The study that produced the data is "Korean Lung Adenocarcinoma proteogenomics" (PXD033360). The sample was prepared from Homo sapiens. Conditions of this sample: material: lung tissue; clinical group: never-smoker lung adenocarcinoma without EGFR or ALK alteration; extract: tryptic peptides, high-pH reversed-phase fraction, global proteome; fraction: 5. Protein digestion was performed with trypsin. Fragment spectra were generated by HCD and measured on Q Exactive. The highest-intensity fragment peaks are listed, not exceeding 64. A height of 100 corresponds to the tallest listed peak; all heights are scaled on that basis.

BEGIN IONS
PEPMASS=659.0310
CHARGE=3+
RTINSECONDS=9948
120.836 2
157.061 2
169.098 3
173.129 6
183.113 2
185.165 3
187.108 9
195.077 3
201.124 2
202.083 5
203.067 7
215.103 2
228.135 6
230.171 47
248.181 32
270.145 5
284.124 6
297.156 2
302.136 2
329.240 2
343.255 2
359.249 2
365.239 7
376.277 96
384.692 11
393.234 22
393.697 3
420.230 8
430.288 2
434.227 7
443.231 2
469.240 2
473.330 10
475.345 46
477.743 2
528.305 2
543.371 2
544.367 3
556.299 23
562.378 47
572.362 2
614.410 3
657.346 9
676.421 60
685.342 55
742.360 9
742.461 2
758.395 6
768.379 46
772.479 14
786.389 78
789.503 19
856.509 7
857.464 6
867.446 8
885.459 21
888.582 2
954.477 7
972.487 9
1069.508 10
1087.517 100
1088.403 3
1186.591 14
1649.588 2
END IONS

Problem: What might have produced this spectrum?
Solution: (+229.16)-YYETVSDVLNSVK(+229.16)
ID confidence: almost certain

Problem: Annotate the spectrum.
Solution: 169.10 internal VS-H2O; 173.13 internal TV-CO; 183.11 internal TV-H2O; 187.11 internal VS; 201.12 internal TV; 202.08 internal NS; 203.07 internal SD; 215.10 internal DV; 228.14 internal LN; 230.17 cleaved tag; 284.12 internal VSD-H2O; 302.14 internal VSD; 359.25 y1-NH3; 365.24 a1; 376.28 y1; 393.23 b1; 475.35 y2; 528.31 a2; 544.37 y3-H2O; 556.30 b2; 562.38 y3; 657.35 a3; 676.42 y4; 685.34 b3; 758.40 a4; 768.38 b4-H2O; 772.48 y5-NH3; 786.39 b4; 789.50 y5; 857.46 a5; 867.45 b5-H2O; 885.46 b5; 888.58 y6; 954.48 b6-H2O; 972.49 b6; 1069.51 b7-H2O; 1087.52 b7; 1186.59 b8

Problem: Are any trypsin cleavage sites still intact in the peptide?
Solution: No, none.

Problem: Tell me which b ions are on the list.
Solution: b1, b2, b3, b4, b5, b6, b7 and b8.

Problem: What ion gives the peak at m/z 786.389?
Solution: m/z 786.389 is due to b4, that is, the first 4 residues (YYET), charge 1+.

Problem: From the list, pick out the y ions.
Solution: y1, y2, y3, y4, y5 and y6.